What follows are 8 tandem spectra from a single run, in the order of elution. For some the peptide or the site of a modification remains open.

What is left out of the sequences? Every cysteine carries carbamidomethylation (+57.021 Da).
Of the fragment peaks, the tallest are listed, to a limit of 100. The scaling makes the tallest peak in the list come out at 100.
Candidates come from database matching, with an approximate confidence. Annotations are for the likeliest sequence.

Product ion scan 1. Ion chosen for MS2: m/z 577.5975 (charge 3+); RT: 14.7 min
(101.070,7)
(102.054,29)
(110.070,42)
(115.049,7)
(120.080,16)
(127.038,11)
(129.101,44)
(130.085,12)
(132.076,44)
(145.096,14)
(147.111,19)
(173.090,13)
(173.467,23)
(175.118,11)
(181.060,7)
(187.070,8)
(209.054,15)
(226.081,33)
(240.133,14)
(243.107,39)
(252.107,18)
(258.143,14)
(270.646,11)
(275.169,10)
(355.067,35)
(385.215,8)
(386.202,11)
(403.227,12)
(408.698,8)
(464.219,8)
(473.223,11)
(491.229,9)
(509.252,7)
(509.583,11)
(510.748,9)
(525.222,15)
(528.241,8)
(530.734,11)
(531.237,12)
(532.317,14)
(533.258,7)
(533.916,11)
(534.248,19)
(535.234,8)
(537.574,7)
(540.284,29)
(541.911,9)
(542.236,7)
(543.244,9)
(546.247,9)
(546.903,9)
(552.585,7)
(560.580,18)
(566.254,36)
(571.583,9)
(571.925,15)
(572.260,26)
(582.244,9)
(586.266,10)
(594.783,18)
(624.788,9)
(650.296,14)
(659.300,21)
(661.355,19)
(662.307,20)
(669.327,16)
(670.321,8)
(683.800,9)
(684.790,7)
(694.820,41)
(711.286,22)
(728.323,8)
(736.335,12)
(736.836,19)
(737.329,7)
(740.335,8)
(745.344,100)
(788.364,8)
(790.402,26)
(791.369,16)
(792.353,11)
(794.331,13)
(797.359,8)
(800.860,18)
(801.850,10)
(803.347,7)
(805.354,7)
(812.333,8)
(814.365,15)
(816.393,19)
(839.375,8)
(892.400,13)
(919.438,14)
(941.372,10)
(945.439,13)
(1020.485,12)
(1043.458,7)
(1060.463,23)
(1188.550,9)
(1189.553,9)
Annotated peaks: nothing assigned
Assignment: unassigned

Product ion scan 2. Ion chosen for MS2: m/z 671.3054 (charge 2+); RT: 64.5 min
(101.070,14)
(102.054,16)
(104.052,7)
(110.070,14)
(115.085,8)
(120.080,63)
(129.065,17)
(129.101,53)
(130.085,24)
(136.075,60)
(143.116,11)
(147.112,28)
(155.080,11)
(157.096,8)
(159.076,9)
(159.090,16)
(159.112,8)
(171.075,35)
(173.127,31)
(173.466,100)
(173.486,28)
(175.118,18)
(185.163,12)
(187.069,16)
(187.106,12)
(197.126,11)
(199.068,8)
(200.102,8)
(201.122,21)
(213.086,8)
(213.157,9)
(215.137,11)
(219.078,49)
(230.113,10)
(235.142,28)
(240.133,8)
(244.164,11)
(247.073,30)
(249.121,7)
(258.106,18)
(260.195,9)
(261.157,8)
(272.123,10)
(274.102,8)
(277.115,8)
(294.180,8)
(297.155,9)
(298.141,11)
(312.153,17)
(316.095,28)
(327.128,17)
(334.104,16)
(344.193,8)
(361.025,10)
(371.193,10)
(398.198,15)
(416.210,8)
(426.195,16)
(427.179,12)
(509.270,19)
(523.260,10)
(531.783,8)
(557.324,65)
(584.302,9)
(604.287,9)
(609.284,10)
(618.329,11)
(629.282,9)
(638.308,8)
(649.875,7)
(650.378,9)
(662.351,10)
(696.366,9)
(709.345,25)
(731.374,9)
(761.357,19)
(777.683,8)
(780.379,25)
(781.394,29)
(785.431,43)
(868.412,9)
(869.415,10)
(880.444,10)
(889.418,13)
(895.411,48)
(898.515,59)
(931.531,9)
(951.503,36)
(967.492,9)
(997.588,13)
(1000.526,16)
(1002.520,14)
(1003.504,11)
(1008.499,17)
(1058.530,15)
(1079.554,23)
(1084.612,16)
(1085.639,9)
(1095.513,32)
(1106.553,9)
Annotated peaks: [(147.112, "y1 +K"), (509.270, "y4 +FQS"), (638.308, "y5 +E"), (709.345, "y6 +A"), (780.379, "y7 +A"), (895.411, "y8 +D"), (1008.499, "y9 +L"), (1095.513, "y10 +S"), (247.073, "b2 +DM"), (334.104, "b3 +S"), (129.101, "y1-H2O"), (130.085, "y1-NH3"), (344.193, "y3-H2O"), (316.095, "b3-H2O"), (219.078, "a2"), (258.106, "int DAA"), (272.123, "int AAE"), (101.070, "imm. Q"), (102.054, "imm. E"), (104.052, "imm. M"), (120.080, "imm. F")]
Assignment: DMSLDAAEFQSK (near certain)

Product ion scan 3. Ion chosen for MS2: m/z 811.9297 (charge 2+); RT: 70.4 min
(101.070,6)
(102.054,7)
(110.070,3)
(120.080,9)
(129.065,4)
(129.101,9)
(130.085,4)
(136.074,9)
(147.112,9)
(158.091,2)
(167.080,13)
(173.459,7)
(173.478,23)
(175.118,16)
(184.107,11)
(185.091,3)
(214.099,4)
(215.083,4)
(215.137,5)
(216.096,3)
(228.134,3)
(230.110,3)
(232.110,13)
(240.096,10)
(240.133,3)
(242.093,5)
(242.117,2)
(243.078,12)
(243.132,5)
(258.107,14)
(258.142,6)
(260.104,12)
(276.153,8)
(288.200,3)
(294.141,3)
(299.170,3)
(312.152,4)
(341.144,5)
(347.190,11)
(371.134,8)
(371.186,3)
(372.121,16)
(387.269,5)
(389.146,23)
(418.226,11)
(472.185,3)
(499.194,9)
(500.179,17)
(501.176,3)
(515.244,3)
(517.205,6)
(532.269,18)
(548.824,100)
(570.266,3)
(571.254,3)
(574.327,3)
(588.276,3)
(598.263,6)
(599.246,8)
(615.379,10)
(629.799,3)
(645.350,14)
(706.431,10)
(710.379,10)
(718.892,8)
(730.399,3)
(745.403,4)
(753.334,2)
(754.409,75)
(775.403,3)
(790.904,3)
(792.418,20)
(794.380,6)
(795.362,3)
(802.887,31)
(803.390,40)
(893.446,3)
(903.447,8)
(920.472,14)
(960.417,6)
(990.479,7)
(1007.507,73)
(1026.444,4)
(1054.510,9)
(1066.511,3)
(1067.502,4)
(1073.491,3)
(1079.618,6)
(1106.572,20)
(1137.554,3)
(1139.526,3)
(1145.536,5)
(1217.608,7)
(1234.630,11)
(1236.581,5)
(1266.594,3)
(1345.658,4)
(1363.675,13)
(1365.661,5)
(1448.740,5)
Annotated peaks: [(175.118, "y1 +R"), (288.200, "y2 +L"), (387.269, "y3 +V"), (615.379, "y5 +VE"), (730.399, "y6 +D"), (548.824, "y9^2 +PLR"), (718.892, "y13^2"), (754.409, "y14^2 +A"), (341.144, "b4"), (893.446, "b9"), (1236.581, "b12 +DVE"), (1448.740, "b14 +VL"), (158.091, "y1-NH3"), (1079.618, "y9-NH3"), (710.379, "y13-NH3^2"), (745.403, "y14-H2O^2"), (102.054, "imm. E")]
Assignment: DAPGADPLRDVEVLR (near certain)
Another precursor seems to contribute: QMEQVSQFLNAAEK/2 at m/z 811.90, with y1 147.112, b2 260.104, y2 276.153, y3 347.190, b3 389.146, y4 418.226, b4 517.205, y5 532.269, y6 645.350, y7 792.418, y8 920.472, y9 1007.507, y10 1106.572, y11 1234.630, y12 1363.675

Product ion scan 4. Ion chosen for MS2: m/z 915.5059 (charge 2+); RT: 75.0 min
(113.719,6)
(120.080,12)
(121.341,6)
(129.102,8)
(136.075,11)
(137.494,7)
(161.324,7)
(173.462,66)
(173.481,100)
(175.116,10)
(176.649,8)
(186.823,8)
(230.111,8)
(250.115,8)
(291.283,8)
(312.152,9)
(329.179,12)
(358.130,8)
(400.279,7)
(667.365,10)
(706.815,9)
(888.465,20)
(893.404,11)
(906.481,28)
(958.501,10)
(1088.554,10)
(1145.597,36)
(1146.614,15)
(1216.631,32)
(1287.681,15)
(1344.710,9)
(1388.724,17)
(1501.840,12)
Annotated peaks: [(888.465, "y9"), (1145.597, "y12 +GSI"), (1216.631, "y13 +A"), (1287.681, "y14 +A"), (1388.724, "y15 +T"), (1501.840, "y16 +L"), (230.111, "b2 +QT"), (329.179, "b3 +V"), (129.102, "y1-H2O"), (312.152, "b3-NH3"), (667.365, "b7-H2O"), (906.481, "prec-H2O^2")]
Assignment: QTVLTAAGSIGQASGDLLK (very likely)

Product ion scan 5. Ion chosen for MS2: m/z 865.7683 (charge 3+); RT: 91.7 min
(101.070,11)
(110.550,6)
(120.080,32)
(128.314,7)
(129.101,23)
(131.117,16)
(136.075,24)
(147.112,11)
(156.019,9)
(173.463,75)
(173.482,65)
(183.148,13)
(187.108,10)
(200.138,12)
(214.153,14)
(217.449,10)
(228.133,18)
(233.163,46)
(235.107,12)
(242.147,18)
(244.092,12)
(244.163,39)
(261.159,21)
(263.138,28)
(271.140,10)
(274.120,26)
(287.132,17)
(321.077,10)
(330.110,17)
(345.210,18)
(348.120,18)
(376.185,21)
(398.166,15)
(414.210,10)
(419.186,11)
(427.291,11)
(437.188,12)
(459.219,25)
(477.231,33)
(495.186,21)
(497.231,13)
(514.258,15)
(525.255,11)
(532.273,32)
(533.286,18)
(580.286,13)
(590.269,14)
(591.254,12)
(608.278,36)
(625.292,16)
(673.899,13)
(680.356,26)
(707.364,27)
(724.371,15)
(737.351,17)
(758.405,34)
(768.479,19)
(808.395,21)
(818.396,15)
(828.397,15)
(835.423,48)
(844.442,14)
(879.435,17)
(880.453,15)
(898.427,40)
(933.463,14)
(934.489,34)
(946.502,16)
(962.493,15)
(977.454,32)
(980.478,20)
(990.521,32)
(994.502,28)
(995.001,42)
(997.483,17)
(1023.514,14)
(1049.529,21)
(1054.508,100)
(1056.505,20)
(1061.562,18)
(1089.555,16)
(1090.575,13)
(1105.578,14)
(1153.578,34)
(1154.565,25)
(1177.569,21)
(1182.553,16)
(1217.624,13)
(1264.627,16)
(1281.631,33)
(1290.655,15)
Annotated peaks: [(147.112, "y1 +K"), (244.163, "y2 +P"), (345.210, "y3 +T"), (533.286, "y5 +ST"), (680.356, "y6 +F"), (898.427, "y8 +AM[Oxidation]"), (997.483, "y9 +V"), (1054.508, "y10 +G"), (1153.578, "y11 +V"), (1281.631, "y12 +Q"), (994.502, "y19^2"), (261.159, "b2 +FI"), (376.185, "b3 +D"), (477.231, "b4 +T"), (608.278, "b5 +M"), (818.396, "b7 +PI"), (129.101, "y1-H2O"), (980.478, "y9-NH3"), (990.521, "y10-CH4SO"), (1264.627, "y12-NH3"), (459.219, "b4-H2O"), (590.269, "b5-H2O"), (233.163, "a2"), (228.133, "int GVA"), (330.110, "int DTM-H2O"), (348.120, "int DTM"), (398.166, "int GPDQ"), (101.070, "imm. Q"), (120.080, "imm. F"), (995.001, "y19^2 M+1")]
Assignment: FIDTMPIGPDQVQVGVAM[Oxidation]FSTTPK (near certain)

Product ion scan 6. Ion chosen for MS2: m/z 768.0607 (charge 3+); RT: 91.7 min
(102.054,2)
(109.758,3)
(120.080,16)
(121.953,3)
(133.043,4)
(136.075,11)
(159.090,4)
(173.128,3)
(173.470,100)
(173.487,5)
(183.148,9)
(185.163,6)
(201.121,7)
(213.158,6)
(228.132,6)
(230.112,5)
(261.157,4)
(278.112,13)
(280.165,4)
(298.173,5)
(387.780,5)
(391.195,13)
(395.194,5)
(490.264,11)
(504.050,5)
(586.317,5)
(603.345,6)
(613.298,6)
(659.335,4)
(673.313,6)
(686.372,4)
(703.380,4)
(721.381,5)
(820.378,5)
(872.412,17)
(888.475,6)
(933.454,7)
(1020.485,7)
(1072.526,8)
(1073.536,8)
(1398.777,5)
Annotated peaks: [(395.194, "y3 +M[Oxidation]TK"), (613.298, "y5 +FA"), (872.412, "y8 +STA"), (1072.526, "y10 +SI"), (673.313, "b6"), (820.378, "b7 +F"), (933.454, "b8 +L"), (1020.485, "b9 +S"), (659.335, "b12^2 +PIS"), (721.381, "y7-CH4SO"), (280.165, "int LSP-H2O"), (298.173, "int LSP"), (391.195, "int TAFA"), (120.080, "imm. F"), (1073.536, "y10 M+1")]
Assignment: SDDKNIFLSPISISTAFAM[Oxidation]TK (very likely)

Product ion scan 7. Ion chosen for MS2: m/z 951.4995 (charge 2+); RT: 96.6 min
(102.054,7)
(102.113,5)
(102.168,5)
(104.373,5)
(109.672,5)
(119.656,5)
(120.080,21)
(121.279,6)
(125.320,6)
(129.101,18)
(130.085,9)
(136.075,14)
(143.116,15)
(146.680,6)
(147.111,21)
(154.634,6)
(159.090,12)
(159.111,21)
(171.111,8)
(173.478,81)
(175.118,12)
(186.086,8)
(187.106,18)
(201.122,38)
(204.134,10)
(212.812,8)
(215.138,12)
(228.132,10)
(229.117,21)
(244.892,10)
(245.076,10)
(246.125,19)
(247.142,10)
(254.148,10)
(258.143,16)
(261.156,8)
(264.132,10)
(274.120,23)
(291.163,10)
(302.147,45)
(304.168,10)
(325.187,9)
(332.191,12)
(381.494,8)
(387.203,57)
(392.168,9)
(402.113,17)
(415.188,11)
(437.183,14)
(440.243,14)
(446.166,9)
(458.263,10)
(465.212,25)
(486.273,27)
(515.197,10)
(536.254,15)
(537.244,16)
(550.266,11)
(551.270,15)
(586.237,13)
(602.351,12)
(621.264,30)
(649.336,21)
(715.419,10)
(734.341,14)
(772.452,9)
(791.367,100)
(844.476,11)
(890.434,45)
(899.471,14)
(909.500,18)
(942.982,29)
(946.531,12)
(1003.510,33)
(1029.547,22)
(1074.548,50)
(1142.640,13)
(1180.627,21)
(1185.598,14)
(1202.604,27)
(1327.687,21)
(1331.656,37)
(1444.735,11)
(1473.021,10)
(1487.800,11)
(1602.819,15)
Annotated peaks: [(175.118, "y1 +R"), (1003.510, "y8"), (1074.548, "y9 +A"), (1331.656, "y11 +QE"), (1444.735, "y12 +L"), (258.143, "b2 +KE"), (458.263, "b4 +SL"), (899.471, "b8"), (1185.598, "y10-H2O"), (440.243, "b4-H2O"), (942.982, "prec-NH3^2"), (102.054, "imm. E")]
Assignment: KESLLQEADTQINKER (very likely)

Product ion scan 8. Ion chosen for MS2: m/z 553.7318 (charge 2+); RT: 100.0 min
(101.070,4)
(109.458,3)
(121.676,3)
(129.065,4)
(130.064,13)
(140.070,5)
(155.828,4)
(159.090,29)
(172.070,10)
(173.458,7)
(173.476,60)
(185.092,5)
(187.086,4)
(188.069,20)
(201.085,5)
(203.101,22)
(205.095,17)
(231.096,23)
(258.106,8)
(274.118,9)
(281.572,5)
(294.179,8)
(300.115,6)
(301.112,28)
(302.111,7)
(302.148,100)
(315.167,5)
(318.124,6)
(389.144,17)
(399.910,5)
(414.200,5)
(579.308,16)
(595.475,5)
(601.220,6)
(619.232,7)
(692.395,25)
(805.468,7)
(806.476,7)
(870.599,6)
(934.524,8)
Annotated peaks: [(205.095, "y1 +W"), (302.148, "y2 +P"), (231.096, "b2 +TE"), (318.124, "b3 +S"), (619.232, "b5 +WD"), (187.086, "y1-H2O"), (300.115, "b3-H2O"), (601.220, "b5-H2O"), (203.101, "a2"), (274.118, "int SW"), (302.111, "int WD"), (389.144, "int SWD"), (159.090, "imm. W")]
Assignment: TESWDWPW (near certain)

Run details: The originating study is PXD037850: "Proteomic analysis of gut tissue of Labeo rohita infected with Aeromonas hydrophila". Sample organism: Labeo rohita. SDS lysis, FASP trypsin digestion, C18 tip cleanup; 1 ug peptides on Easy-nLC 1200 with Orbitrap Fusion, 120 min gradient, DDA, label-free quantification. Conditions of this sample: material: intestine tissue; treatment: vehicle (PBS injection); time: 48 hours post infection. The enzyme used for digestion was trypsin. The instrument in this experiment was Orbitrap Fusion; ions were fragmented by HCD.